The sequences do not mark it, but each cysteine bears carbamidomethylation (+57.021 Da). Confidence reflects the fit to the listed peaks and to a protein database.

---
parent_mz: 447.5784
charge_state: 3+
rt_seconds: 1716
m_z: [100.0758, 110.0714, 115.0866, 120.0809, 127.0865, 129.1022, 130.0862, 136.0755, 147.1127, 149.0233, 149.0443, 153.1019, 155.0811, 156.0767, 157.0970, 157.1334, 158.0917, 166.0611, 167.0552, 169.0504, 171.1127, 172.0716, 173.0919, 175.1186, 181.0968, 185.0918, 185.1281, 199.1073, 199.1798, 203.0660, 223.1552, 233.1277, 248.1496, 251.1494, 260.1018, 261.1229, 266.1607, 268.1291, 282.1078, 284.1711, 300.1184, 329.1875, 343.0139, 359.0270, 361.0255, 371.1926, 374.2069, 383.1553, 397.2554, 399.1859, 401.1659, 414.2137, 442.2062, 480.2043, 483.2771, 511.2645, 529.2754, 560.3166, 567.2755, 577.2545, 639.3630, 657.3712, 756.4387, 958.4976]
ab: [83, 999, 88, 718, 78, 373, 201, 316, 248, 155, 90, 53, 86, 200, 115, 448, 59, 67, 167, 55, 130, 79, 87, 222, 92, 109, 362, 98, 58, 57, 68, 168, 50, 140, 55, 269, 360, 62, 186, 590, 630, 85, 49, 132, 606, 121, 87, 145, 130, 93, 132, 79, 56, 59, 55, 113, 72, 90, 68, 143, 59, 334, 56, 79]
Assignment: LATPSDVPYIHK, 0.99
PTMs: none
Calculated mass: 1339.7136 Da
Mass error: -0.2 ppm
Intensity explained: 54%
Backbone bonds with an ion: 8 of 11
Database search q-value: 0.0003
What each peak is:
110.0714,immonium H
129.1022,y(1)-H2O
130.0862,y(1)-NH3
136.0755,immonium Y
147.1127,y(1)
157.1334,a(2)
185.1281,b(2)
266.1607,y(2)-H2O
282.1078,int(PSD-H2O)
284.1711,y(2)
300.1184,int(PSD)
329.1875,y(5)++
374.2069,int(PYI)
397.2554,y(3)
399.1859,int(PSDV)
401.1659,int(TPSD)
414.2137,int(YIH)
511.2645,int(PYIH)
560.3166,y(4)
567.2755,b(6)-H2O
657.3712,y(5)
756.4387,y(6)
958.4976,y(8)

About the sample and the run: The digestion used trypsin. Fragmentation by HCD.